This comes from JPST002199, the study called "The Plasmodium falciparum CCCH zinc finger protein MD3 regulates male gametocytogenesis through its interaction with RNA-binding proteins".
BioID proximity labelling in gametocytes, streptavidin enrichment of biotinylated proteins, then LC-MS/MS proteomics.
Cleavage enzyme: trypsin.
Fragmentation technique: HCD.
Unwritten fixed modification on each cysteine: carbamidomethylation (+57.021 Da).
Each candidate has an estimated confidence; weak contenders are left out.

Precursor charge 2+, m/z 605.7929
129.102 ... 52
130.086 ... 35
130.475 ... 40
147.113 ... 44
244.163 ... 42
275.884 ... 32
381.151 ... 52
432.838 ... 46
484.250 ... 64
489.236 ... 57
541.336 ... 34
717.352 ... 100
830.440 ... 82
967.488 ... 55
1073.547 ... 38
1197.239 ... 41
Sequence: NEHIIDEANR (confidence 90%)
Mods: none | Explained intensity: 50% | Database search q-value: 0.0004 | Residues the ladder does not order: N1-E2, I5-D6, E7-R10
Annotated peaks:
- y6, 717.35
- y7, 830.44
- y8^2, 484.25
- y4, 489.24
- y8, 967.49
- b3, 381.15